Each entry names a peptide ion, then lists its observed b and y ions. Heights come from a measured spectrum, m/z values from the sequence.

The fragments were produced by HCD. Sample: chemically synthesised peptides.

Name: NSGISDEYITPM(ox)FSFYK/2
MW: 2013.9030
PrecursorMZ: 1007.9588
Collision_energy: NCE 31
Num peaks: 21
147.113 60 y1
202.082 999 b2
259.104 869 b3
310.176 140 y2
372.188 150 b4
457.245 100 y3
459.220 50 b5
544.277 210 y4
574.247 40 b6
691.345 140 y5
703.289 50 b7
838.380 60 y6
866.353 70 b8
935.433 609 y7
979.437 10 b9
1036.481 420 y8
1149.565 200 y9
1312.628 110 y10
1441.671 40 y11
1556.698 30 y12
1643.730 90 y13

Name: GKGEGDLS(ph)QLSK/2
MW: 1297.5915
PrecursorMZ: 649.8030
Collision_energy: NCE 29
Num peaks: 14
147.113 999 y1
186.124 899 b2
234.145 569 y2
243.145 70 b3
347.229 140 y3
372.188 350 b4
429.209 60 b5
475.287 100 y4
544.236 210 b6
642.286 80 y5
755.370 70 y6
927.418 180 y8
1065.461 80 b10
1113.482 500 y10

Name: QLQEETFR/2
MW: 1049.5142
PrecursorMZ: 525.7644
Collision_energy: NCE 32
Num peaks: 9
175.119 150 y1
242.150 150 b2
322.187 180 y2
370.208 20 b3
405.193 20 y6²⁺
423.235 340 y3
552.278 430 y4
681.320 759 y5
809.379 999 y6